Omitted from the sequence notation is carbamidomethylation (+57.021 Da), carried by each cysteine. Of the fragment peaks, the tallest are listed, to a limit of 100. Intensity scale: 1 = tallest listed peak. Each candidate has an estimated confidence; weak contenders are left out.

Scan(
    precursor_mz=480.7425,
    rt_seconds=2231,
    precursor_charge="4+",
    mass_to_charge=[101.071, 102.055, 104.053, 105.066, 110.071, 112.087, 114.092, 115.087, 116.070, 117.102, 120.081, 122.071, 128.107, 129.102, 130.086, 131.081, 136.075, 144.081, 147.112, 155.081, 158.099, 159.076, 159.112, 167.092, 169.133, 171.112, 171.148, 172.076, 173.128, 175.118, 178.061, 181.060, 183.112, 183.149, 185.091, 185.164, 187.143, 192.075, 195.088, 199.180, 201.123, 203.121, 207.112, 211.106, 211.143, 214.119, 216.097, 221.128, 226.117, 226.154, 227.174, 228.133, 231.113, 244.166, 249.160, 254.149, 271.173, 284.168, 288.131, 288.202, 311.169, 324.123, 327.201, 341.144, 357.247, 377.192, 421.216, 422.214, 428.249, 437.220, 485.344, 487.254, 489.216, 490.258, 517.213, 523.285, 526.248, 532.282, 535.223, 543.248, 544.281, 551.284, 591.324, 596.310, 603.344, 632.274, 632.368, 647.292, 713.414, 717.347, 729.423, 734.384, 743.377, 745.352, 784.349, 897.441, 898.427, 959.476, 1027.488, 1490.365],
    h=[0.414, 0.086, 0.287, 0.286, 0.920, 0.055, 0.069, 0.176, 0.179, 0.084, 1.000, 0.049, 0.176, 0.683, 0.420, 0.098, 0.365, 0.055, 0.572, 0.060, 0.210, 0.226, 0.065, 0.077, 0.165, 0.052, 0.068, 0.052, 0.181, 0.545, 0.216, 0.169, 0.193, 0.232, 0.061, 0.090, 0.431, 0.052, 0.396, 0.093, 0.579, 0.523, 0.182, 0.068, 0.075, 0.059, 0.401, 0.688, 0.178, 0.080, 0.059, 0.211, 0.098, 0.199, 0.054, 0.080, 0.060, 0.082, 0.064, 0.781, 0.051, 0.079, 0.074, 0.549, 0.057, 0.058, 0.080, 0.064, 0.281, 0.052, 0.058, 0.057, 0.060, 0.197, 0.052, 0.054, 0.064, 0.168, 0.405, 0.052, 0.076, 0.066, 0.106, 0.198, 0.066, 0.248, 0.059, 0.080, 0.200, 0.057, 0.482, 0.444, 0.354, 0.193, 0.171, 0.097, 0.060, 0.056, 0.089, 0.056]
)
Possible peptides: no reliable match
Neutral mass: 1918.941 Da

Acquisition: The sample was sourced from Homo sapiens. Protein cleavage by trypsin. Fragmentation was carried out by HCD, with Q Exactive as the instrument.